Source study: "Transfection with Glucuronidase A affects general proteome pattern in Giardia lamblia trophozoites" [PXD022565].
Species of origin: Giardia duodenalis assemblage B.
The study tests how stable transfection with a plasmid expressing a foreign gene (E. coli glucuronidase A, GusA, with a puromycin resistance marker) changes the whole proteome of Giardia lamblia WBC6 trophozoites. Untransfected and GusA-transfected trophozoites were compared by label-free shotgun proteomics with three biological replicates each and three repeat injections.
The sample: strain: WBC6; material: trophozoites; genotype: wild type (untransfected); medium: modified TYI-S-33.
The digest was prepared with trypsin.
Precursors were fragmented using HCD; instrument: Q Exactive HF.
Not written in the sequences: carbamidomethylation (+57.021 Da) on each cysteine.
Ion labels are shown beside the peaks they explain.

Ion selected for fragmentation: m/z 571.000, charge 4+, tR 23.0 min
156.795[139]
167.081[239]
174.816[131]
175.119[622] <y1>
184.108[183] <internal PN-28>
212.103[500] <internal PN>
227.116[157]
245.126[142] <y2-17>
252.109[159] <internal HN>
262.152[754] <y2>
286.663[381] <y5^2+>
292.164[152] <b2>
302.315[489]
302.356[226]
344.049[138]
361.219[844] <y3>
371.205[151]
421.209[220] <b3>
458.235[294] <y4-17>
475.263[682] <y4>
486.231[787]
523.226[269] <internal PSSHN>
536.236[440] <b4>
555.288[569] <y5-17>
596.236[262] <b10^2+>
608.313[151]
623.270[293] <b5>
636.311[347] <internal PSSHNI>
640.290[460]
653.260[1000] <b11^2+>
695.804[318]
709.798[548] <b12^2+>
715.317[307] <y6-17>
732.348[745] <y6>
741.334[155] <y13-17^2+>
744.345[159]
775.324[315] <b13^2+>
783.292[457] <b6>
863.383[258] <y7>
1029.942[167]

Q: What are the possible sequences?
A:
#1 KYEDSCPSSHNIMCPNVSR [confident, 99%]

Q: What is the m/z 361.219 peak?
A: m/z 361.219 is assigned as y3, that is, the last 3 residues (VSR), charge 1+.